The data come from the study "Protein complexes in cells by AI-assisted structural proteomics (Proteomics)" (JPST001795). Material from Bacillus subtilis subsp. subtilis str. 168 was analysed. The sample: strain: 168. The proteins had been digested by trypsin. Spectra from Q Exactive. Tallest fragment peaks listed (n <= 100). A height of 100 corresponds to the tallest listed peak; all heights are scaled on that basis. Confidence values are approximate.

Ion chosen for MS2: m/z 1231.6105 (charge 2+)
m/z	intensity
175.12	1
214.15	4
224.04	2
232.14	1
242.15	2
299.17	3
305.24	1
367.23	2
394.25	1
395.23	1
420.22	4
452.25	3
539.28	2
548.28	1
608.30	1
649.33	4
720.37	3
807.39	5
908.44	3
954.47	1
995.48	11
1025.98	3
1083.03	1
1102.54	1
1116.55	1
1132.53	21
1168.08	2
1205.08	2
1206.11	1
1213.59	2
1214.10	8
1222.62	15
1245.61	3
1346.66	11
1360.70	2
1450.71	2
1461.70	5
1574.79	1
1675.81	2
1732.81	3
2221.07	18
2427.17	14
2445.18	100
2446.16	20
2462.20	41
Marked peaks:
| m/z | ion |
|---|---|
| 175.12 | y1 |
| 214.15 | a2 |
| 232.14 | y2 |
| 242.15 | b2 |
| 299.17 | b3 |
| 394.25 | b4-H2O |
| 395.23 | b4-NH3 |
| 420.22 | y4 |
| 452.25 | b5-NH3 |
| 539.28 | b6-NH3 |
| 548.28 | y5 |
| 649.33 | y6 |
| 720.37 | y7 |
| 807.39 | y8 |
| 908.44 | y9 |
| 995.48 | y10 |
| 1025.98 | y21²⁺ |
| 1102.54 | y23-NH3²⁺ |
| 1116.55 | b12 |
| 1132.53 | y11 |
| 1222.62 | precursor-H2O²⁺ |
| 1245.61 | y12 |
| 1346.66 | y13 |
| 1450.71 | b15-NH3 |
| 1461.70 | y14 |
| 1574.79 | y15 |
| 1675.81 | y16 |
| 2221.07 | y23 |
| 2462.20 | precursor |
Putative peptide: QIGLGSSSGTIDTIHSTSATQSTGR, 0.99
Error: +0.8 ppm
Intensity explained: 52%
Protein's organism: Bacillus subtilis
Residues whose order the peaks leave open: Q1-I2, G5-G9, S22-T23